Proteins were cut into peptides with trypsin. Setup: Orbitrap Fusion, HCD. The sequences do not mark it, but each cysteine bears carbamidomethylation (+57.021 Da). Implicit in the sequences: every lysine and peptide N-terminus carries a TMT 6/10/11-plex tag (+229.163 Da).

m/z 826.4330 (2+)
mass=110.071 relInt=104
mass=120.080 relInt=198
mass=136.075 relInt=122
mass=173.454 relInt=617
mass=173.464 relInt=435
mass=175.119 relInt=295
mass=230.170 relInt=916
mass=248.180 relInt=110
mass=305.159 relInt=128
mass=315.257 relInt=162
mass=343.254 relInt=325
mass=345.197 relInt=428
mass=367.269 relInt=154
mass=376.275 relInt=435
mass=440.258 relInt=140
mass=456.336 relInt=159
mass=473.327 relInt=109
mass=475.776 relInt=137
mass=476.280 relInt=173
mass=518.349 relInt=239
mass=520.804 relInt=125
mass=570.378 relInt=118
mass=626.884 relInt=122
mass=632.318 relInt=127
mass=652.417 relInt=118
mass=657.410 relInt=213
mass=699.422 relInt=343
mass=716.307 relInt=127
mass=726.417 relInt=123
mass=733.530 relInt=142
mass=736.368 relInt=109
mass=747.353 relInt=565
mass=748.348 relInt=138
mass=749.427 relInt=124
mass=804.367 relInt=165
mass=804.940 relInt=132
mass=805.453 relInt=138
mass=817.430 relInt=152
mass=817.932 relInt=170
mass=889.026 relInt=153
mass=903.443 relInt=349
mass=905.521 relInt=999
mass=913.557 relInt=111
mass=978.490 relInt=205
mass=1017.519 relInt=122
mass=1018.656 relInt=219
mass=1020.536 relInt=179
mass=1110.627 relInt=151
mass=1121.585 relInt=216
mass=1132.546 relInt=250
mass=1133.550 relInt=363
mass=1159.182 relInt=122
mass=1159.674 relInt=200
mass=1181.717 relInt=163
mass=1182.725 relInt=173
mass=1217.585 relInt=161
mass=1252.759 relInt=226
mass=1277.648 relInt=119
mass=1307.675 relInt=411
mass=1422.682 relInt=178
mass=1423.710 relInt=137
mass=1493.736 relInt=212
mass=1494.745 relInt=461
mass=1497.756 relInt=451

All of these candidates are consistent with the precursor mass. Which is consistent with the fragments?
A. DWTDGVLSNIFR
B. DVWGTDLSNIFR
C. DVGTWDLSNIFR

A

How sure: high
Fragment annotation: 175.119 (y1), 749.427 (y6), 905.521 (y8), 1020.536 (y9), 1121.585 (y10), 1307.675 (y11), 345.197 (b1), 632.318 (b3), 747.353 (b4), 804.367 (b5), 903.443 (b6), 1217.585 (b9), 305.159 (y2-NH3), 817.430 (precursor-H2O^2+), 817.932 (precursor-NH3^2+), 120.080 (Imm-F), 230.170 (tag ion)